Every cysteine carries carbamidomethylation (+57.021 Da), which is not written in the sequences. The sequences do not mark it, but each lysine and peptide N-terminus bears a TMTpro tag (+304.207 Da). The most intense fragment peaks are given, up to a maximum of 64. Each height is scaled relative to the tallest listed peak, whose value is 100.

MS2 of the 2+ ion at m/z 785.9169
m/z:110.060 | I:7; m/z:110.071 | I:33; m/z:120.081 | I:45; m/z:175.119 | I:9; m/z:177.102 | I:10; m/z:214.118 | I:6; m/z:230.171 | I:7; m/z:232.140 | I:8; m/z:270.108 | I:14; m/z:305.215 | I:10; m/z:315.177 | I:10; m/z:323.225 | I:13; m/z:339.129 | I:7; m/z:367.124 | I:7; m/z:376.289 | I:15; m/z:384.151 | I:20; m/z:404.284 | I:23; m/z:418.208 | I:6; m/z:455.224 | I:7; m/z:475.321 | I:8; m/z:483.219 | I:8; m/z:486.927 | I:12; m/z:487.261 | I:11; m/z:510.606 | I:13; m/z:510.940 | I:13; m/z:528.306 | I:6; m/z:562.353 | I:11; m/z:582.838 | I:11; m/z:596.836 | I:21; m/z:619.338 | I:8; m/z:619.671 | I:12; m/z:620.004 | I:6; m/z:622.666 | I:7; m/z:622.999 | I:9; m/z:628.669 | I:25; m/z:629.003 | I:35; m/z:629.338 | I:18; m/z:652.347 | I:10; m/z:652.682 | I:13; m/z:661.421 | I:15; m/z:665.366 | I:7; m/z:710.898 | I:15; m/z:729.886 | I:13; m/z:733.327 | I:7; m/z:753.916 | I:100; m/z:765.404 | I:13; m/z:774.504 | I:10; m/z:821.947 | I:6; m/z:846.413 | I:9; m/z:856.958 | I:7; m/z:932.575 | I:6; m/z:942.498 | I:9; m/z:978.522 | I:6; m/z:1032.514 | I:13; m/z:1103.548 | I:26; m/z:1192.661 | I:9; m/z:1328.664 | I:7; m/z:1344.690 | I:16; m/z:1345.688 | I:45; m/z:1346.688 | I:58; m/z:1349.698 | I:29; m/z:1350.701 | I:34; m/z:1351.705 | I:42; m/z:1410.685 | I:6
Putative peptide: VASVLGTMEM(ox)GR
Match confidence: 85%
PTMs: oxidation on M10 | Chemical formula: C59[13C]7H116N16[15N]2O21S2 | Calculated mass: 1569.8179 Da | Error: +0.8 ppm | Bond coverage: 9 of 11 | Protein: Aflatoxin B1 aldehyde reductase member 2 (AKR7A2, O43488) | Observed mass: 1569.819 Da | Order not shown by the fragments: G6-T7, M8-E9
Explained peaks: y1 (175.119) | y2 (232.140) | b1 (404.284) | b2 (475.321) | b3 (562.353) | b4 (661.421) | b5 (774.504) | b7 (932.575) | b9 (1192.661) | y3-64 (315.177) | y7-64 (733.327) | y8-64 (846.413) | y10-64 (1032.514) | y11-64 (1103.548) | a1 (376.289) | p-64^2+ (753.916) | whole tag (305.215)

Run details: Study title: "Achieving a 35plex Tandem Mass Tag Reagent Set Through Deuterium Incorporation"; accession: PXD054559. This one is from Homo sapiens. Experimental condition: material: cells. The sample was digested using trypsin. The technique used to fragment the peptides was HCD.